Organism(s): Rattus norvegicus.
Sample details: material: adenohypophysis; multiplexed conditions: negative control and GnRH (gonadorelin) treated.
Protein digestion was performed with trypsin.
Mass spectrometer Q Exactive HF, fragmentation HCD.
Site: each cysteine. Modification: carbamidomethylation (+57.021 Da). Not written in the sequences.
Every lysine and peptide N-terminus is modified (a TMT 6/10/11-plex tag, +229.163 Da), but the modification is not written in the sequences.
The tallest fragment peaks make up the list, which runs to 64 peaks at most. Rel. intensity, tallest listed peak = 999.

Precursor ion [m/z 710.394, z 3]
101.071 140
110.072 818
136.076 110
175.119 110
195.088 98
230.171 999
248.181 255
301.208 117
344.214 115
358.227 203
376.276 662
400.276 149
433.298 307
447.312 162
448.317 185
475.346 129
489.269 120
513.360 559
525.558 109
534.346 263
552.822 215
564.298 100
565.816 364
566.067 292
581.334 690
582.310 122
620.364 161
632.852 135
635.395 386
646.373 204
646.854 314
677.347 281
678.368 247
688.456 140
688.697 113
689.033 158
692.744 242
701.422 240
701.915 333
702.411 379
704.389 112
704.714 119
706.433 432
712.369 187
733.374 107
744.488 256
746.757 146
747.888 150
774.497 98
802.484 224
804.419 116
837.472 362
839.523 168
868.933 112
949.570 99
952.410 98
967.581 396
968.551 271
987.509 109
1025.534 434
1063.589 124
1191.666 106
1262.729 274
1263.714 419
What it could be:
* GLIPAGTQHGMMATTGK (99%)
Modifications: only the fixed ones
Calculated mass: 2128.1539 Da
Share of listed intensity explained: 52%
Bonds covered: 12 of 16
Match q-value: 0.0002
Protein match: Proline-rich coiled-coil 2C (Prrc2c, A0ABK0LXS5)
Position in protein: 2607-2623
Measured neutral mass: 2128.160 Da
Order not fixed by the main ion series: G1-L2, P4-T7
Peaks accounted for: 230.171 [whole tag], 110.072 [Imm-H], 581.334 [b10++], 376.276 [y1], 513.360 [b3], 1025.534 [y8], 706.433 [y5], 967.581 [b8], 635.395 [y4], 837.472 [y6], 646.854 [b11++], 433.298 [y2], 534.346 [y3], 552.822 [b9++], 712.369 [b12++], 839.523 [b7], 747.888 [b13++], 400.276 [b2], 101.071 [Imm-Q], 704.714 [precursor-NH3+++], 704.389 [precursor-H2O+++], 868.933 [b16-NH3++], 949.570 [b8-H2O], 195.088 [internal-HG]